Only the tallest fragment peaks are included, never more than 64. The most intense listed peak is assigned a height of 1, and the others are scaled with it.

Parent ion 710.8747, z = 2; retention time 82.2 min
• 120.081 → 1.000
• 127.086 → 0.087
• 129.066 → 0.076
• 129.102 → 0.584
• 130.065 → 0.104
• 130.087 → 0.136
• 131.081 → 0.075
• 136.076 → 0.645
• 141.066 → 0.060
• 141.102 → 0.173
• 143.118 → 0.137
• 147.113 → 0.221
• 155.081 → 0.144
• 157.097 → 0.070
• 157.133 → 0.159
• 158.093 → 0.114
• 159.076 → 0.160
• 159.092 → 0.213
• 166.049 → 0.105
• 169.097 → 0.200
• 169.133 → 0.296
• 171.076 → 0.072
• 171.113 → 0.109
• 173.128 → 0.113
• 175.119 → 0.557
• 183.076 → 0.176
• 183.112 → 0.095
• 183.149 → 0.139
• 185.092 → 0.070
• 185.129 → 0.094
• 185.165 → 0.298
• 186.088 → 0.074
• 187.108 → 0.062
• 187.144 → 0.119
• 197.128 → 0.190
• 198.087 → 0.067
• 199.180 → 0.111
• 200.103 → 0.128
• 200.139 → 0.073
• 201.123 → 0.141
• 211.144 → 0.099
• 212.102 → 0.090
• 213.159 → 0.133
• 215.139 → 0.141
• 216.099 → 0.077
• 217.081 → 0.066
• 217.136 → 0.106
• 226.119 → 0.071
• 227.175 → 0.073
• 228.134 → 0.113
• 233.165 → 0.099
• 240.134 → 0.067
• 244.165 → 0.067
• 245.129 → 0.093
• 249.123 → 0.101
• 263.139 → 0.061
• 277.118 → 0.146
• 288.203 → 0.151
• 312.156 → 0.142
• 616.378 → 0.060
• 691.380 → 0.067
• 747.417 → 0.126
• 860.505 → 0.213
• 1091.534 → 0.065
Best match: TGTDSVLMQSLLR
Confidence: tentative
Lower-ranked matches: TGTDSVLMQSLIR [tentative]
Neutral mass: 1419.735 Da
Matched peaks (top candidate): 175.12 = y1, 860.51 = y7, 159.08 = b2, 288.20 = y2, 747.42 = y6, 158.09 = y1-17, 131.08 = a2, 616.38 = y5, 141.07 = b2-18

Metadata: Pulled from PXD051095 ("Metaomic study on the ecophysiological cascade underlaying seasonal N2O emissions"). Sample details: organism: wastewater treatment plant microbial community; extract: total protein, tryptic peptides. Protein digestion was performed with trypsin. Fragment spectra were generated by HCD and measured on Q Exactive Plus.